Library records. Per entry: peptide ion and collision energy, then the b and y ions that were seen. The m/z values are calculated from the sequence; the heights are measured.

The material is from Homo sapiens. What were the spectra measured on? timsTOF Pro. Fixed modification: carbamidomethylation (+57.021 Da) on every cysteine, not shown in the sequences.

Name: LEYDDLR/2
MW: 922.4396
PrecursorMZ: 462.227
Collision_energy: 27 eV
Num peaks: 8
243.134 337 b2
288.203 423 y2
403.230 347 y3
406.197 242 b3
518.257 331 y4
681.320 687 y5
749.335 156 b6
810.363 999 y6

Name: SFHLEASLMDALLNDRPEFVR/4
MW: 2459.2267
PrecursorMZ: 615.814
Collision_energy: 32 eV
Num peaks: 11
372.167 532 b3
421.256 999 y3
614.293 819 b5
629.849 696 y10^2+
665.367 909 y11^2+
685.330 786 b6
722.881 688 y12^2+
772.362 917 b7
788.401 590 y13^2+
885.446 557 b8
1202.551 540 b11

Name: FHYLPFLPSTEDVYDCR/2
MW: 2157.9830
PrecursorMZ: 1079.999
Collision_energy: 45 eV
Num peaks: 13
285.135 837 b2
335.150 506 y2
448.198 791 b3
561.282 999 b4
613.240 707 y4
658.335 58 b5
712.308 409 y5
805.403 435 b6
918.487 649 b7
956.378 305 y7
1241.510 480 y10
1501.663 921 y12
1598.716 298 y13

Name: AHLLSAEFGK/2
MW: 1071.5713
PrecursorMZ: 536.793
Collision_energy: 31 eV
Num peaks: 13
209.103 528 b2
322.187 414 b3
351.203 541 y3
480.245 388 y4
522.303 382 b5
551.282 496 y5
593.341 757 b6
638.314 999 y6
722.383 337 b7
751.398 649 y7
864.483 668 y8
869.452 312 b8
1001.541 541 y9

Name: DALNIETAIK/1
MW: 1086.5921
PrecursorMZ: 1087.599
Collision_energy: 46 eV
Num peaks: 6
414.198 810 b4
656.325 999 b6
788.451 405 y7
828.410 558 b8
901.535 522 y8
941.494 360 b9

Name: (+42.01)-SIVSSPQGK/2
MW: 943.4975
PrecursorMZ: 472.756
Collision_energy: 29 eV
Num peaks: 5
429.246 588 y4
516.266 725 b5
613.319 878 b6
702.378 999 y7
815.462 500 y8

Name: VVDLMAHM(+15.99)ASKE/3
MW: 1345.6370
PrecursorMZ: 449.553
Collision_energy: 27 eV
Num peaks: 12
199.144 595 b2
276.155 443 y2
359.663 746 y6^2+
434.225 522 y4
460.702 959 y8^2+
517.244 999 y9^2+
574.757 752 y10^2+
581.260 690 y5
624.292 836 y11^2+
718.319 303 y6
789.356 578 y7
920.396 331 y8

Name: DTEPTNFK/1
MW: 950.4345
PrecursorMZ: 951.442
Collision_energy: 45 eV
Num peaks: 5
294.181 949 y2
408.224 937 y3
544.225 899 b5
658.268 999 b6
836.415 762 y7

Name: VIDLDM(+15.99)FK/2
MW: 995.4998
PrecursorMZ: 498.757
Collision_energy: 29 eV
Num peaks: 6
213.160 327 b2
441.217 505 y3
556.244 999 y4
784.355 547 y6
850.401 167 b7
897.439 266 y7

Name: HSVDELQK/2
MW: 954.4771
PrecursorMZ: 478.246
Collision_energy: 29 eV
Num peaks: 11
275.171 270 y2
324.167 290 b3
388.255 214 y3
439.194 261 b4
517.298 138 y4
568.236 999 b5
632.325 226 y5
681.320 217 b6
731.393 190 y6
809.379 152 b7
818.425 609 y7

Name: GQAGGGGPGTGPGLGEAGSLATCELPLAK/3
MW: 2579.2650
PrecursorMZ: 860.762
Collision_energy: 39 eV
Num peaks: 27
314.146 702 b4
371.167 339 b5
428.287 867 y4
466.250 165 y8^2+
485.210 520 b7
541.371 421 y5
558.310 933 y10^2+
582.263 685 b8
670.413 611 y6
740.332 462 b10
797.354 520 b11
830.444 958 y7
931.492 999 y8
951.428 908 b13
1002.529 627 y9
1048.538 669 y22^2+
1077.049 784 y23^2+
1115.613 305 y10
1121.533 462 b15
1134.070 776 y25^2+
1162.581 619 y26^2+
1202.645 710 y11
1250.576 793 b16
1259.666 264 y12
1321.613 669 b17
1330.703 479 y13
1465.667 652 b19

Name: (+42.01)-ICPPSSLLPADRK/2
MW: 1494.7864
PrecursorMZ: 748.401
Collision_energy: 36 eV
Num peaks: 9
489.278 276 y4
597.270 276 b5
684.302 202 b6
699.415 999 y6
797.386 298 b7
812.499 322 y7
1007.523 131 b9
1193.587 103 b11
1340.699 35 y12

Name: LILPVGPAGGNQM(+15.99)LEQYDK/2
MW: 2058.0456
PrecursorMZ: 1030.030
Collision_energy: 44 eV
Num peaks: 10
340.259 595 b3
425.203 999 y3
536.381 972 b5
553.262 349 y4
593.402 602 b6
682.304 404 y5
761.492 62 b8
795.388 684 y6
1466.658 349 y13
1523.679 383 y14

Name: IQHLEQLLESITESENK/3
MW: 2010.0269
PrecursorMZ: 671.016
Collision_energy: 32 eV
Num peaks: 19
261.156 689 y2
379.209 734 b3
431.743 999 b7^2+
454.222 810 y8^2+
477.230 787 y4
488.285 916 b8^2+
492.293 598 b4
596.322 159 b10^2+
606.273 795 y5
621.336 469 b5
707.321 696 y6
749.394 424 b6
820.405 515 y7
862.478 772 b7
907.437 613 y8
975.562 76 b8
1036.479 878 y9
1149.563 416 y10
1304.721 83 b11